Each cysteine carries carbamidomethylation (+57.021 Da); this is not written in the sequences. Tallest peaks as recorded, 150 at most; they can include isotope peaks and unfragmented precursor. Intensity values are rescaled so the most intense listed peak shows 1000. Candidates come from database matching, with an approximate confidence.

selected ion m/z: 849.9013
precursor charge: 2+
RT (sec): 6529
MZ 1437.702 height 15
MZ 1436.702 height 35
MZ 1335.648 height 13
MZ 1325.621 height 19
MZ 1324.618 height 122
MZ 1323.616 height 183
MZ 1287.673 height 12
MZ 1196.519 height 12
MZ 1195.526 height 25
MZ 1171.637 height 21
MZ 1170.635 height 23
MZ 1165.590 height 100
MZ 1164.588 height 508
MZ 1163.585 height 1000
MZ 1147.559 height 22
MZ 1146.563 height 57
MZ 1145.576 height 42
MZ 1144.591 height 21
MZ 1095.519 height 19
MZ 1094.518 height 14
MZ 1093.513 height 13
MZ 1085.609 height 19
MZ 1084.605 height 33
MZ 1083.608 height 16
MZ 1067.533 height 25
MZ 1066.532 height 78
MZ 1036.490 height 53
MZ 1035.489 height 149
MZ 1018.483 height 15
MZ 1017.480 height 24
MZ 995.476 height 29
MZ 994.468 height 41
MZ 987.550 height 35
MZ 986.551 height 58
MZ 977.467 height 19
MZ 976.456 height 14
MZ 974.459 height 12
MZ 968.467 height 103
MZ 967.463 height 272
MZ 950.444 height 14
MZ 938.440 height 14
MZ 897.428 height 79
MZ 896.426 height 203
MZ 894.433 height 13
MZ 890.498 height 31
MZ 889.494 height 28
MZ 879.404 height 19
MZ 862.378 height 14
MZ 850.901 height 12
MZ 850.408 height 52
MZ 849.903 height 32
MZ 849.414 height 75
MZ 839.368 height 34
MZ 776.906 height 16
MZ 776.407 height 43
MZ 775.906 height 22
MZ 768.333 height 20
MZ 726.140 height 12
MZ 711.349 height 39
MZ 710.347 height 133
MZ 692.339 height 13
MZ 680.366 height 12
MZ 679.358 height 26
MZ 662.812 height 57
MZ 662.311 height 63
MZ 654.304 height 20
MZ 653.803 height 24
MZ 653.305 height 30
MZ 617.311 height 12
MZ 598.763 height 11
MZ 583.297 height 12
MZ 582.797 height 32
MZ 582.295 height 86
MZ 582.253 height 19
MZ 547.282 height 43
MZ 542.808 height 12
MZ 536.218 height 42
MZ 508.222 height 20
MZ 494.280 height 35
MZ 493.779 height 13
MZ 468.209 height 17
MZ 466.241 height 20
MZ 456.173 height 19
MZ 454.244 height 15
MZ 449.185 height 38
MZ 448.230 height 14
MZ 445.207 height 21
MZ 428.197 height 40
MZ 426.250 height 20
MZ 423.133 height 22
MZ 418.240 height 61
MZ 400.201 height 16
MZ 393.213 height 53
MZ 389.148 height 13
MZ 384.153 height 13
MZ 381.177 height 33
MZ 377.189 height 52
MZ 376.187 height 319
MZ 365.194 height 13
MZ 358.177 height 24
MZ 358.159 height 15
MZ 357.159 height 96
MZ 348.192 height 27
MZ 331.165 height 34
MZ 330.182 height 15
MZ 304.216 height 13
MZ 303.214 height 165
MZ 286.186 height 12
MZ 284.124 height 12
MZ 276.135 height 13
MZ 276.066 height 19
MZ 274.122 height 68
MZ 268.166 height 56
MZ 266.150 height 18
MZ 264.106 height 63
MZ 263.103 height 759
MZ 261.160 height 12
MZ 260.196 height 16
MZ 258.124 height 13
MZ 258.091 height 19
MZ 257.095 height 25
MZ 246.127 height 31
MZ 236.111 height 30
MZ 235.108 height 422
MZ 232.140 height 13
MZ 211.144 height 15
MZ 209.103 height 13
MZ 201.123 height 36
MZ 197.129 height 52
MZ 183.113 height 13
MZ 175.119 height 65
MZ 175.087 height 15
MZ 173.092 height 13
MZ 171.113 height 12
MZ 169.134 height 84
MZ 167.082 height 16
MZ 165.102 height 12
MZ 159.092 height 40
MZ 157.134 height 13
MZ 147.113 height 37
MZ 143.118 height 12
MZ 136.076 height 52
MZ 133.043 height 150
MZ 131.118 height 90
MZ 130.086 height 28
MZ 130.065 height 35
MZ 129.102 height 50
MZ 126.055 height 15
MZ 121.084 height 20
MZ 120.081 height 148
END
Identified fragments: 147.113 [y1], 303.214 [y2], 418.240 [y3], 547.282 [y4], 710.347 [y5], 896.426 [y6], 967.463 [y7], 1066.532 [y8], 1163.585 [y9], 582.295 [y9 2+], 1323.616 [y10], 662.311 [y10 2+], 1436.702 [y11], 263.103 [b2], 376.187 [b3], 536.218 [b4], 129.102 [y1-H2O], 130.086 [y1-NH3], 286.186 [y2-NH3], 692.339 [y5-H2O], 879.404 [y6-NH3], 950.444 [y7-NH3], 1145.576 [y9-H2O], 1146.563 [y9-NH3], 653.305 [y10-H2O 2+], 358.177 [b3-H2O], 768.333 [b12-NH3 2+], 235.108 [a2], 348.192 [a3], 508.222 [a4], 849.903 [p 2+], 143.118 [int(VA-CO)], 169.134 [int(PV-CO)], 171.113 [int(VA)], 197.129 [int(PV)], 246.127 [int(LC-CO)], 258.091 [int(CP)], 258.124 [int(AW)], 261.160 [int(FL)], 268.166 [int(PVA)], 274.122 [int(LC)], 357.159 [int(CPV)], 428.197 [int(CPVA)], 454.244 [int(PVAW)], 617.311 [int(PVAWY)], 120.081 [immonium F], 133.043 [immonium C(cam)], 136.076 [immonium Y], 159.092 [immonium W], 121.084 [immonium F 13C], 236.111 [a2 13C], 264.106 [b2 13C], 304.216 [y2 13C], 377.189 [b3 13C], 582.797 [y9 2+ 13C], 583.297 [y9 2+ 13C2], 653.803 [y10-H2O 2+ 13C], 654.304 [y10-H2O 2+ 13C2], 662.812 [y10 2+ 13C], 711.349 [y5 13C], 850.408 [p 2+ 13C], 897.428 [y6 13C], 968.467 [y7 13C], 1067.533 [y8 13C], 1147.559 [y9-NH3 13C], 1164.588 [y9 13C], 1165.590 [y9 13C2], 1324.618 [y10 13C], 1325.621 [y10 13C2], 1437.702 [y11 13C]
Proposed peptides:
  DFLCPVAWYEDRK (0.99)
Mods: only the fixed ones | Formula: C78H111N19O22S | Theoretical neutral mass: 1697.7872 Da | Share of listed intensity explained: 77% | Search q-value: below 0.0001 | Measured neutral mass: 1697.788 Da | Order not shown by the fragments: D1-F2
Likely co-fragmented peptide: HAGVTPSGWTPPADSPPPLPYMIR (3+), giving 175.119 [y1], 209.103 [b2], 365.194 [b4], 466.241 [b5], 679.358 [y5], 889.494 [y7], 986.551 [y8], 994.468 [b10], 1083.608 [y9], 1170.635 [y10]

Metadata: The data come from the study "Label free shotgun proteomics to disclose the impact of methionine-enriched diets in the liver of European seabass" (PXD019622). The sample was taken from Dicentrarchus labrax. Digestion of the proteins employed trypsin. Instrument of acquisition: Q Exactive.